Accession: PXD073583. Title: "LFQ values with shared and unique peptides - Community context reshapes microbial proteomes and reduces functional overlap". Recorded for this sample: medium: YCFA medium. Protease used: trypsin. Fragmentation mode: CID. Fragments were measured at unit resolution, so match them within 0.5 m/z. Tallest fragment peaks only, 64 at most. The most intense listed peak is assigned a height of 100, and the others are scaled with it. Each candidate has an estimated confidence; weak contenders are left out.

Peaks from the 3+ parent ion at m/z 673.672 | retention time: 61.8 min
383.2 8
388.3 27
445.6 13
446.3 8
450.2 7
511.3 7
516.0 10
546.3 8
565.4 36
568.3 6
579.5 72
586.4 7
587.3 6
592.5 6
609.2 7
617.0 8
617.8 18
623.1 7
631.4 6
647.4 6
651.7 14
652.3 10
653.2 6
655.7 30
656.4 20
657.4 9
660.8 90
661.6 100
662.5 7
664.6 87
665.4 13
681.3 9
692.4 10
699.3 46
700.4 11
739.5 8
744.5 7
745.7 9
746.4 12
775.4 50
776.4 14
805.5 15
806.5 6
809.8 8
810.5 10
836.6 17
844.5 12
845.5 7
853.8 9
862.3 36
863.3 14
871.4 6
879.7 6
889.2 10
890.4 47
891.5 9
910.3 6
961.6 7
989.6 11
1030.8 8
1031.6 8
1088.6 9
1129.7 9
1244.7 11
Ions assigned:
450.2  y4
775.4  y7
388.3  y7^2
890.4  y8
989.6  y9
579.5  y11^2
660.8  y12^2
745.7  y14^2
809.8  y15^2
853.8  y16^2
889.2  y17^2
586.4  b6
699.3  b7
862.3  b8
516.0  b10^2
1129.7  b11
1244.7  b12
623.1  b12^2
879.7  b17^2
383.2  b4-H2O
511.3  b5-H2O
568.3  b6-H2O
681.3  b7-H2O
565.4  y5 or b11^2
844.5  b8-H2O or y16-H2O^2
700.4  b7 M+1
776.4  y7 M+1
863.3  b8 M+1
891.5  y8 M+1
Peptide: EIASQGIYPAVDPLDSTSR
Est. probability: 99%
Modifications: none | Calculated mass: 2017.9956 Da | Matched intensity: 54% | Cleavages seen: 12 of 18 | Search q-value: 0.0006 | Order not shown by the fragments: E1-I2, P9-A10, P13-D15, S16-T17, S18-R19